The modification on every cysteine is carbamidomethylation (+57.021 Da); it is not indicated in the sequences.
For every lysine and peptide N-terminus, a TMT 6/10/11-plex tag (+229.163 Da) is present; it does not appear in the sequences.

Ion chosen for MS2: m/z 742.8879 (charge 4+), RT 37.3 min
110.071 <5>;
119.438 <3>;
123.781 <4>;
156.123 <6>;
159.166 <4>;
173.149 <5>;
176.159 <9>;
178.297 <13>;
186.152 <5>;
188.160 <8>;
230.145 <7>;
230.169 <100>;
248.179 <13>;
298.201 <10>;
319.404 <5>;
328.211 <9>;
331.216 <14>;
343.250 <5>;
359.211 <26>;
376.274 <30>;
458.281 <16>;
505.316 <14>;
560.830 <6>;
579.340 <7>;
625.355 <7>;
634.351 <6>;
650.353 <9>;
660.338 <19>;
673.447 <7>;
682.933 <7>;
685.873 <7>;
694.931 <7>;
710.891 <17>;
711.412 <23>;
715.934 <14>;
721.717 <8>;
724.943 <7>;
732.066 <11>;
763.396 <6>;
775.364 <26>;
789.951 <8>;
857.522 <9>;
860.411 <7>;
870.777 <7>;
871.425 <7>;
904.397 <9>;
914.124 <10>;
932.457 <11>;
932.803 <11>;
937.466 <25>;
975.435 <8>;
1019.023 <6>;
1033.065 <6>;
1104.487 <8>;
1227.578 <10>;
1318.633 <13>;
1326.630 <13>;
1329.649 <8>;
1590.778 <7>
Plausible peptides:
1) EVSDDEAEEKEEKEEEK	high, 99%
Chemical formula: C114[13C]16H210N24[15N]4O49; Error: +0.2 ppm; Share of listed intensity explained: 49%; Bonds covered: 15 of 16; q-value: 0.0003; Taxon: Mus musculus; Precursor neutral mass: 2967.522 Da; Residues the ladder does not order: S3-D4
Marked peaks: 230.169 is tag ion; 331.216 is a1+; 359.211 is b1+; 376.274 is y1+; 458.281 is b2+; 505.316 is y2+; 560.830 is y5++; 579.340 is y8+++; 625.355 is y6++; 634.351 is y3+; 660.338 is b4+; 732.066 is y12+++; 763.396 is y4+; 775.364 is b5+; 860.411 is b11++; 870.777 is y16+++; 904.397 is b6+; 975.435 is b7+; 1033.065 is y11++; 1104.487 is b8+; 1590.778 is b10+

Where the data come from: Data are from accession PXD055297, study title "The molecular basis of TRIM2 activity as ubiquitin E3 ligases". Organisms in this study: Homo sapiens and Mus musculus. Sample details: method: TMT isobaric labelling, high pH reversed-phase fractionation, nanoLC-MS/MS DDA; fraction: fraction 3. Proteolytic enzyme: trypsin. Peptide fragmentation: HCD.